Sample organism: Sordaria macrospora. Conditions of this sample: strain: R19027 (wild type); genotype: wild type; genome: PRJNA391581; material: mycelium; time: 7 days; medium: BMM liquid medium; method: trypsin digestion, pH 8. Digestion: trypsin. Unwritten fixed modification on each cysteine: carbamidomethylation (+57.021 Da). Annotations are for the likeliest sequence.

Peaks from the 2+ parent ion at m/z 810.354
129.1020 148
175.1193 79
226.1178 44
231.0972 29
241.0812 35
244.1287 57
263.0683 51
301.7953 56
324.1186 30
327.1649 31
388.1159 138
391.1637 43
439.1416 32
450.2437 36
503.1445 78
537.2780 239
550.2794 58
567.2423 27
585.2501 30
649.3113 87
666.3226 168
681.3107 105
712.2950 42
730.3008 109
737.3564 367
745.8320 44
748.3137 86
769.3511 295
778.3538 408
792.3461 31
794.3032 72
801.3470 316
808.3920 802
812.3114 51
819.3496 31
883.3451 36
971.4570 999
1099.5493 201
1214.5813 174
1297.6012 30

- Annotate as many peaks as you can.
  175.1193: y_1 +R | 450.2437: y_3 +FQ | 537.2780: y_4 +S | 666.3226: y_5 +E | 737.3564: y_6 +A | 808.3920: y_7 +A | 971.4570: y_8 +Y | 1099.5493: y_9 +K | 550.2794: y_9²⁺ | 1214.5813: y_10 +D | 681.3107: y_11²⁺ +M[+15.9949] | 745.8320: y_12²⁺ +E | 812.3114: b_6 | 883.3451: b_7 +A | 649.3113: y_11-CH4SO²⁺ | 241.0812: b_2-H2O | 388.1159: b_3-H2O | 503.1445: b_4-H2O | 585.2501: b_5-CH4SO | 748.3137: b_6-CH4SO | 794.3032: b_6-H2O | 819.3496: b_7-CH4SO | 231.0972: a_2 | 778.3538: parent-CH4SO²⁺ | 801.3470: parent-H2O²⁺ | 244.1287: DK internal | 263.0683: M[+15.9949]D internal | 391.1637: M[+15.9949]DK internal

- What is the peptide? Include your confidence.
  - EEM[+15.9949]DKYAAESFQR (99%)

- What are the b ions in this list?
  b6 and b7.

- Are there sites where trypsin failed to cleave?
  1, C-terminal to K5.

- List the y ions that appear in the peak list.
  y1, y3, y4, y5, y6, y7, y8, y9, y10, y11 and y12.